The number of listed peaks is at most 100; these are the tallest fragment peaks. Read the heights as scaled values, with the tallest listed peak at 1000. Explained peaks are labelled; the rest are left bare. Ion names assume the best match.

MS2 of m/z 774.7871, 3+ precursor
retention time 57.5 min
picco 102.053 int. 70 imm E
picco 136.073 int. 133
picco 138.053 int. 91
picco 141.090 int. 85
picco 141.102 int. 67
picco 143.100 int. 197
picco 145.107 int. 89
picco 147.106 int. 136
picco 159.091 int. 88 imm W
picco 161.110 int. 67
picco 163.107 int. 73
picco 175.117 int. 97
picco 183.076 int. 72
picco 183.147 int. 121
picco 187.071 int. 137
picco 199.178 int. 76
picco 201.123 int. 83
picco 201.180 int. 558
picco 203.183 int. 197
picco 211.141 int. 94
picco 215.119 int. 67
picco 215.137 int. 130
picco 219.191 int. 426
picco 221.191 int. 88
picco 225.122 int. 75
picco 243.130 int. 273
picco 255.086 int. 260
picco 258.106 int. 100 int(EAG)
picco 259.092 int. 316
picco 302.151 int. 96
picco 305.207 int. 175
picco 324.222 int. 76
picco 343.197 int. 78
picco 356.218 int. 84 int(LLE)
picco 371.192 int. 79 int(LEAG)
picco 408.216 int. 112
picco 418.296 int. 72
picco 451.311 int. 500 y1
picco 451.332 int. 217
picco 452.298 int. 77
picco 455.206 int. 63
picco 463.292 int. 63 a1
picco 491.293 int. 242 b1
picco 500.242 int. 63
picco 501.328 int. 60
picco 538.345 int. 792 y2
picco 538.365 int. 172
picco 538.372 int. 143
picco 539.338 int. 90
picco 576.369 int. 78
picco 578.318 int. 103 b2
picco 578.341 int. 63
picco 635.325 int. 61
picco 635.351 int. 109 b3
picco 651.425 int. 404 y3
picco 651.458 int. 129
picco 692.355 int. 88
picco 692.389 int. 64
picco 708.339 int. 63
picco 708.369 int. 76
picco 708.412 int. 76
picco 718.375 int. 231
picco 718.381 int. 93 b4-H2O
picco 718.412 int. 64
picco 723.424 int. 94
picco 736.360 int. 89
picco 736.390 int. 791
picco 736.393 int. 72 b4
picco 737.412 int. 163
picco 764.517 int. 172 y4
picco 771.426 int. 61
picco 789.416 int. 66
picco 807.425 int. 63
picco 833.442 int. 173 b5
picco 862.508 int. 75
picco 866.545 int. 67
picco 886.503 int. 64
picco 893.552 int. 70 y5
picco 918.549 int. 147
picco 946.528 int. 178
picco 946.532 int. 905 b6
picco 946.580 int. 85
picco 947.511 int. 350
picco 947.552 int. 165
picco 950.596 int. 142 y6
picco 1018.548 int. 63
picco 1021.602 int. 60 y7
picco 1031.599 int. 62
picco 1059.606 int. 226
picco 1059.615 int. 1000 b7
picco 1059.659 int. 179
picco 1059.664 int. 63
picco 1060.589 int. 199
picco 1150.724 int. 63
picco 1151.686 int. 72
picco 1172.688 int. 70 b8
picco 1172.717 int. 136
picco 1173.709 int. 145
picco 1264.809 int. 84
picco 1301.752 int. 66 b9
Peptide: [iTRAQ8plex]-WSGTPLLLEAGELLSK[iTRAQ8plex]
Assignment confidence: 99%
Other possibilities: -
Mass error: -2.6 ppm
Intensity explained: 35%
Bond coverage: 15 of 15

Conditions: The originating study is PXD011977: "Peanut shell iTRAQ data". Source organism: Arachis hypogaea. The protease used was trypsin. Data were collected on TripleTOF 5600.